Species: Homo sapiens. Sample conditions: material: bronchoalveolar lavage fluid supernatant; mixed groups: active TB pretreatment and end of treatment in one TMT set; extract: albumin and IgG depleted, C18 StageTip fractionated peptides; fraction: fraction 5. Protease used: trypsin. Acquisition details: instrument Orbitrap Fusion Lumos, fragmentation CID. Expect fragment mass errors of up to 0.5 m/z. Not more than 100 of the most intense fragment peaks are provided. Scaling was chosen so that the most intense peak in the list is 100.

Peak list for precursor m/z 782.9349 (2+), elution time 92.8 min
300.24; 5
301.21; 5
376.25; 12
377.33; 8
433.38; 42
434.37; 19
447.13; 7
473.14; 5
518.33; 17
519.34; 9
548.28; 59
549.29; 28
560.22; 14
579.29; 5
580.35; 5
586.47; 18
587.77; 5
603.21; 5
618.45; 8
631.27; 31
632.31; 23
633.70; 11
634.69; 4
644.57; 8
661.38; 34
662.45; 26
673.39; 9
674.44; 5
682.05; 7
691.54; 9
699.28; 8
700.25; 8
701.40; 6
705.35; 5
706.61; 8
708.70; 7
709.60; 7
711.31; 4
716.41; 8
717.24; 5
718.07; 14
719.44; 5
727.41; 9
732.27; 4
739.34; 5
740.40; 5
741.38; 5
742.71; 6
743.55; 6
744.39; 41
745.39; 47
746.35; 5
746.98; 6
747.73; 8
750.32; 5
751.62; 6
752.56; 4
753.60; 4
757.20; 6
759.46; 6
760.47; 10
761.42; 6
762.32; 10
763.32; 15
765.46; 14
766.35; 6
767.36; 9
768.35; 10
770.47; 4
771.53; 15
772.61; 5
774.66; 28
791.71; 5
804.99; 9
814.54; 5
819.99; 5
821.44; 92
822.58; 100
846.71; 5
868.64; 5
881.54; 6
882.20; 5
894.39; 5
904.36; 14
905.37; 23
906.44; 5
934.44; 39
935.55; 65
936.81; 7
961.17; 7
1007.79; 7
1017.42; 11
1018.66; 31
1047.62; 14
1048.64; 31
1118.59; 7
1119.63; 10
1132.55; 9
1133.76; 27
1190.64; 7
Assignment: LADFALLC(cam)LDGK(tmt) (99%)
PTMs: carbamidomethylation on C8 and a TMT 6/10/11-plex tag on K12
Theoretical neutral mass: 1563.8534 Da
Precursor mass error: +1.2 ppm
Bond coverage: 9 of 11
Residues the ladder does not order: L1-D3
Fragment matches: y1 (376.25); y2 (433.38); y3 (548.28); y4 (661.38); y5 (821.44); y6 (934.44); y7 (1047.62); y8 (1118.59); b3 (300.24); b4 (447.13); b5 (518.33); b6 (631.27); b7 (744.39); b8 (904.36); b9 (1017.42); b10 (1132.55); a7 (716.41); y3 iso1 (549.29)